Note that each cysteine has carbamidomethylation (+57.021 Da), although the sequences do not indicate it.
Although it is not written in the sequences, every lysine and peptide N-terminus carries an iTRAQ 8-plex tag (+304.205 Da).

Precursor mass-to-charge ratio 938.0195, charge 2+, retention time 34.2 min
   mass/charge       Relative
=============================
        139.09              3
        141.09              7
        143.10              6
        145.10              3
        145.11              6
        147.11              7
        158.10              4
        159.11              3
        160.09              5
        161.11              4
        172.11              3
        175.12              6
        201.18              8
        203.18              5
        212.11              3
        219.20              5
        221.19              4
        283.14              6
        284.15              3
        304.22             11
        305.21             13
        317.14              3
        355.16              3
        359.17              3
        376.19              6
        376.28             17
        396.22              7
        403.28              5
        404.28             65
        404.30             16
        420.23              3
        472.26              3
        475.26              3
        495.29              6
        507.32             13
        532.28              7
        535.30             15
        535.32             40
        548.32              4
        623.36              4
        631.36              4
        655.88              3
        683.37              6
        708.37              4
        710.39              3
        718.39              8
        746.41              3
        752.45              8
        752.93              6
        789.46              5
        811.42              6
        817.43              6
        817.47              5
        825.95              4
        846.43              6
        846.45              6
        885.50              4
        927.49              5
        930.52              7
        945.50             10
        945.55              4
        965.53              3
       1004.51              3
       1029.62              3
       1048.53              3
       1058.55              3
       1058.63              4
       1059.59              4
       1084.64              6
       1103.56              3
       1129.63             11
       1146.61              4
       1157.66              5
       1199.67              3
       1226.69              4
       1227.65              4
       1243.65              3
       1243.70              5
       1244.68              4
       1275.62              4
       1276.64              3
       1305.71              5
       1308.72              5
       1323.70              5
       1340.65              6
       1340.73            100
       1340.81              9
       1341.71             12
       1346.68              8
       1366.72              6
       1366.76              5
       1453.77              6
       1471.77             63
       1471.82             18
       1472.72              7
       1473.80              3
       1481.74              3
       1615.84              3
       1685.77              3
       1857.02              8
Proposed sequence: VMPNAIVQSVGVSGGR [99%]
Precursor error: -5.7 ppm; Share of listed intensity explained: 54%; Precursor neutral mass: 1874.024 Da
Fragment annotation:
y1-NH3: 158.10
y1: 175.12
int. PNA: 283.14
y4-NH3: 359.17
y4: 376.19
a1: 376.28
int. PNAI: 396.22
b1: 404.28
y5: 475.26
int. PNAIV: 495.29
a2: 507.32
y6: 532.28
b2: 535.32
y7: 631.36
y8: 718.39
b4: 746.41
a5: 789.46
b5: 817.47
y9: 846.45
y10-H2O: 927.49
y10: 945.50
b7: 1029.62
y12: 1129.63
b8: 1157.66
b9-H2O: 1226.69
b9-NH3: 1227.65
y13: 1243.65
b9: 1244.68
y14-NH3: 1323.70
y14: 1340.73
y15-H2O: 1453.77
y15: 1471.77

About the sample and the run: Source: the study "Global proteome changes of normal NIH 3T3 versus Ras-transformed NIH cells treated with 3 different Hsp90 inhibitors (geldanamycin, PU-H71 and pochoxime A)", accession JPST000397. The sample was prepared from Mus musculus. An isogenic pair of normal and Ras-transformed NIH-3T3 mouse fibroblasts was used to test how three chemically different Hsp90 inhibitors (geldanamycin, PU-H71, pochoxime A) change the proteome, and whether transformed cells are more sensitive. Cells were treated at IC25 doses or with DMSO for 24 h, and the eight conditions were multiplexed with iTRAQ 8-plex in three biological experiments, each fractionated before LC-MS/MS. Sample details: material: cultured fibroblast cells; time: 24 h treatment; medium: DMEM with 10% fetal bovine serum; mixed in run: normal NIH-3T3 and Ras-transformed NIH-3T3 cells treated with vehicle (DMSO), geldanamycin, PU-H71 or pochoxime A. Proteolytic enzyme: trypsin. Measurements were performed with TripleTOF 5600 as the instrument.